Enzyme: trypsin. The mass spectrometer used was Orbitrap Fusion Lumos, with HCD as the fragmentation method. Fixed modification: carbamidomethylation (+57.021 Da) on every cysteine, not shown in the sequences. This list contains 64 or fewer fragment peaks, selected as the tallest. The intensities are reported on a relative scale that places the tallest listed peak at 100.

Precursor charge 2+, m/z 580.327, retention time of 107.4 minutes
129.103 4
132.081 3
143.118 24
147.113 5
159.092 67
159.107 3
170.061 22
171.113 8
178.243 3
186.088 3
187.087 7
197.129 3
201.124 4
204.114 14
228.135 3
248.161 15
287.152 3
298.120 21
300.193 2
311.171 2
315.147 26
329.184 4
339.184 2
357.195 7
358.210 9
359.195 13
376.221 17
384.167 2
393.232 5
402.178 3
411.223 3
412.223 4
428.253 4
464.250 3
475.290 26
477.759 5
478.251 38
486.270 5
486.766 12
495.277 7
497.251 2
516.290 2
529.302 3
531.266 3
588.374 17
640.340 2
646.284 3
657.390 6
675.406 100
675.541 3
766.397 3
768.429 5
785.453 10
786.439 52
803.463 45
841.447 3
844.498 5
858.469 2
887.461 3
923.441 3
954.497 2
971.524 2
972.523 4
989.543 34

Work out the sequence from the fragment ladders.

The 2+ precursor at m/z 580.327 corresponds to a neutral mass of 1158.639 Da.

From a start of water plus a proton (19.018), the y ions read from the C-terminal end:
y1 147.113: +128.095 = K
y2 248.161: +101.048 = T
y3 376.221: +128.060 = Q
y4 475.290: +99.069 = V
y5 588.374: +113.084 = L/I
y6 675.406: +87.032 = S
y7 803.463: +128.057 = Q
y8 989.543: +186.080 = W
The gap from the last y ion to the whole peptide (MH+) is 170.10, which corresponds to perhaps A + V, or G + L/I (order unknown)

b series, reading in from the N-terminus, initial value a proton (1.007):
b2 171.113: +170.106 = perhaps A + V, or G + L/I (order unknown)
b3 357.195: +186.082 = W

The steps fix [170.106 Da]WQSLVQTK, where a mass stands for residues that they leave open. Leu and Ile weigh the same, so both are written L.

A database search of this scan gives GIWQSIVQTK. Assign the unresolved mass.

- GI: calculated 170.106, observed 170.106
The whole peptide comes to 1158.640 Da, against 1158.639 measured.

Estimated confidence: secure, 99%
Peak labels:
ion	m/z
y6	675.406
imm. W	159.092
y7-17	786.439
y7	803.463
y8	989.543
internal WQ	315.147
y4	475.290
a2	143.118
y5	588.374
y3	376.221
y2	248.161
y3-17	359.195
y8-17^2	486.766
y7-18	785.453
y3-18	358.210
b2	171.113
b3	357.195
y8^2	495.277
y6-18	657.390
y7-18^2	393.232
y8-18^2	486.270
y1	147.113
internal QSI	329.184
y8-17	972.523
y1-18	129.103
internal QSIV	428.253
internal SI	201.124
internal WQS	402.178
internal VQ	228.135
internal WQ-28	287.152
internal WQS-18	384.167
b3-18	339.184
internal SIV	300.193
internal QSI-18	311.171